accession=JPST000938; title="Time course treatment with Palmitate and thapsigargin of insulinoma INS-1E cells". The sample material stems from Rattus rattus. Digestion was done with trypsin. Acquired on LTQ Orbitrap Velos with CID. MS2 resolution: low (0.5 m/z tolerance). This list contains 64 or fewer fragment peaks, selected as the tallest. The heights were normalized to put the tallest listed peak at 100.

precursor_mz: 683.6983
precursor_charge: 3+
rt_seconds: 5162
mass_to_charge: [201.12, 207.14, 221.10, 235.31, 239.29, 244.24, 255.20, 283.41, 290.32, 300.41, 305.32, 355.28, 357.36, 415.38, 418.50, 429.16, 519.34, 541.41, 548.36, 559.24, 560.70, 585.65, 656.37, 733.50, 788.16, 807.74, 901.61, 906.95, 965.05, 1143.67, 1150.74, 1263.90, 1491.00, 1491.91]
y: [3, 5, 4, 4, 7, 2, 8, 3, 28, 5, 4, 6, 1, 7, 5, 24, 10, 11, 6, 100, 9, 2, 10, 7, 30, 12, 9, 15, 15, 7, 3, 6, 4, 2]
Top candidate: [+304.2054]-IELFVGGELIDPGDDR (90%)
Elemental formula: C84[13C]7H145N22[15N]O30
Calculated monoisotopic mass: 2048.0733 Da
Precursor mass error: -0.1 ppm
Protein: ubiquitinyl hydrolase 1 (Usp9x, A0A0G2K2C7)
Location: 937-952
Annotation: y2 290.32, y5 559.24, y11 1143.67, b1 418.50, b4 807.74, b5 906.95, b11 1491.00, y5-H2O 541.41, y6-H2O 656.37, a2 519.34, b11 isotope 1491.91